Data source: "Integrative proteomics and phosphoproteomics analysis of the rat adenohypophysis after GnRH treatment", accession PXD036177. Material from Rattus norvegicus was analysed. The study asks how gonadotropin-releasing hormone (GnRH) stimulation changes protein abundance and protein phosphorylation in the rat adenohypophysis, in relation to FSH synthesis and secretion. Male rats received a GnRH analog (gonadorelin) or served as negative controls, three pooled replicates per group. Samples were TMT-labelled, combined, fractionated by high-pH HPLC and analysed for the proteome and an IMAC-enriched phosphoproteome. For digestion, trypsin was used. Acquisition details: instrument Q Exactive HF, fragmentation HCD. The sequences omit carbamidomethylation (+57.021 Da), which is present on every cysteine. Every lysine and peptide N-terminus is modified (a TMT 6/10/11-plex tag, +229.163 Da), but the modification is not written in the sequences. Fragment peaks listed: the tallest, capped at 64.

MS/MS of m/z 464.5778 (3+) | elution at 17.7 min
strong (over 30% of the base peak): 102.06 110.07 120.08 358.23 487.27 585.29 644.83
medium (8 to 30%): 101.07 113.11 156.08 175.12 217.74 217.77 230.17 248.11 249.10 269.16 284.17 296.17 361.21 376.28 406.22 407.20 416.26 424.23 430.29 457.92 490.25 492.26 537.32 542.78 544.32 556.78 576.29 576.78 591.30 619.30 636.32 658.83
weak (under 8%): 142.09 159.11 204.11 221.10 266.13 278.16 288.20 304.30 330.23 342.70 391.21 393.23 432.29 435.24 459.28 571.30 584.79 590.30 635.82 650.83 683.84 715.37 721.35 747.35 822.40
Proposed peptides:
1. MEEQTQQIR | good, 90%
Modifications: only the fixed ones | Molecular formula: C54[13C]4H99N16[15N]O20S | Mass error: +2.7 ppm | Intensity explained: 19% | Bonds covered: 8 of 8 | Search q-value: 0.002 | Measured neutral mass: 1390.712 Da | Order not shown by the fragments: none
Explained peaks: immonium E 102.06 | y1 175.12 | cleaved tag 230.17 | immonium Q 101.07 | b2 490.25 | a3 591.30 | b1 361.21 | y4 544.32 | b3 619.30 | y3 416.26 | b4 747.35 | y2 288.20